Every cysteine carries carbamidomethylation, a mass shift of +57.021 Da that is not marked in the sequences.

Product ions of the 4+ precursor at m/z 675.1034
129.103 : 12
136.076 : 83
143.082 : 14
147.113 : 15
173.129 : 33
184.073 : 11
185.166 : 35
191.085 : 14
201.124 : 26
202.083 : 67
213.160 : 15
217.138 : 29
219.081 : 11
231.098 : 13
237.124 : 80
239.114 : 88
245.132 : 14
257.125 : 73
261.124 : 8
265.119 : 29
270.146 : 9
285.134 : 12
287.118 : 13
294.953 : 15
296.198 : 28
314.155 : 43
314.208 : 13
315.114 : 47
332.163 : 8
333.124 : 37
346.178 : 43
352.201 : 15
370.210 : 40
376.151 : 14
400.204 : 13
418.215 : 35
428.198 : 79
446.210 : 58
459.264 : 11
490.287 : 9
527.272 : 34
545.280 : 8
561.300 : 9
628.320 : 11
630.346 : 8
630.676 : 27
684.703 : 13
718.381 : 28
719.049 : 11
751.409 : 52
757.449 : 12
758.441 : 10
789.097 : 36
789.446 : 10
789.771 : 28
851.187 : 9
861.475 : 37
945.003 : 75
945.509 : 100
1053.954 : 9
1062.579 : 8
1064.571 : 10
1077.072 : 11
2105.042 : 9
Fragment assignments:
* 147.113 = y1 +K
* 490.287 = y4 +ETL
* 861.475 = y7 +ENK
* 757.449 = y13++
* 945.003 = y16++ +PYD
* 630.346 = y16+++
* 684.703 = y17+++ +Y
* 1077.072 = y18++ +T
* 718.381 = y18+++
* 751.409 = y19+++ +V
* 789.097 = y20+++ +L
* 202.083 = b3 +GGS
* 333.124 = b4 +M
* 446.210 = b5 +L
* 545.280 = b6 +V
* 129.103 = y1-H2O
* 184.073 = b3-H2O
* 315.114 = b4-H2O
* 428.198 = b5-H2O
* 527.272 = b6-H2O
* 628.320 = b7-H2O
* 418.215 = a5
* 173.129 = internal VT-CO
* 185.166 = internal LV-CO
* 191.085 = internal SM-CO
* 201.124 = internal VT
* 213.160 = internal LV
* 217.138 = internal ML-CO
* 219.081 = internal SM
* 231.098 = internal ET
* 237.124 = internal TY-CO
* 245.132 = internal ML
* 261.124 = internal YP
* 265.119 = internal TY
* 296.198 = internal LVT-H2O
* 314.208 = internal LVT
* 376.151 = internal PYD
* 136.076 = immonium Y
* 945.509 = y16++ isotope
Candidates, best first:
  GGSMLVTYPYDKPVQTVENKETLK - probable
Matched intensity: 70%
Cleavages seen: 10 of 23
Protein: Carboxypeptidase D (CPD, O75976)
Position in protein: 1097-1120
Taxon: Homo sapiens
Measured neutral mass: 2696.384 Da
Order taken from the database: G1-S3, P9-D11, K12-V17, E18-K20, E21-L23

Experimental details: Sampled organism(s): Homo sapiens. Fragmented using HCD.